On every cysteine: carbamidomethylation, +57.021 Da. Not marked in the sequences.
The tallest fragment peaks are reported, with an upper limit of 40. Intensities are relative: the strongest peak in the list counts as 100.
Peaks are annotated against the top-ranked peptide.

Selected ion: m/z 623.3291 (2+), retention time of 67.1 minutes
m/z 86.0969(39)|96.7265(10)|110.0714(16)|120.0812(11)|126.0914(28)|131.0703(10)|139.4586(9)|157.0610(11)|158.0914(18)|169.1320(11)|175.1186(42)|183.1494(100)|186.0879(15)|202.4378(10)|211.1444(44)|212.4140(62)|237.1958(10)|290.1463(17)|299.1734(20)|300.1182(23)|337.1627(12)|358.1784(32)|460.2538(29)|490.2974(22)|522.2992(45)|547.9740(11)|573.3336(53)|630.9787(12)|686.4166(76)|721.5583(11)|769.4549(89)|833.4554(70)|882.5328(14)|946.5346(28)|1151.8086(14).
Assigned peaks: 175.1186 y1 +R | 290.1463 y2 +D | 460.2538 y3 +K[+42.0106] | 573.3336 y4 +L | 686.4166 y5 +L | 833.4554 y6 +M[+15.9949] | 946.5346 y7 +I | 522.2992 y8(2+) +P | 300.1182 b3 +SDP | 158.0914 y1-NH3 | 769.4549 y6-CH4SO | 882.5328 y7-CH4SO | 490.2974 y8-CH4SO(2+) | 183.1494 int(PI-CO) | 211.1444 int(PI) | 358.1784 int(PIM[+15.9949]) | 86.0969 Imm-L/I | 126.0914 Imm-K(ac)-NH3
Peptide call: SDPIM[+15.9949]LLK[+42.0106]DR
Estimated confidence: 99%
Mods: oxidation on M5 and acetylation on K8
Elemental formula: C53H92N14O18S
Theoretical neutral mass: 1244.6435 Da
Bond coverage: 8 of 9
Protein's organism: Homo sapiens
Precursor neutral mass: 1244.644 Da
Order not shown by the fragments: S1-D2

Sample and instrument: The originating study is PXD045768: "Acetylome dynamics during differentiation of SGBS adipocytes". Source species: Homo sapiens. Recorded for this sample: strain: SGBS; material: differentiating adipocytes (cells); treatment: adipogenic differentiation; extract: acetyl-lysine immunoaffinity enriched peptides. Proteins were digested with trypsin. For these measurements the instrument was Q Exactive HF.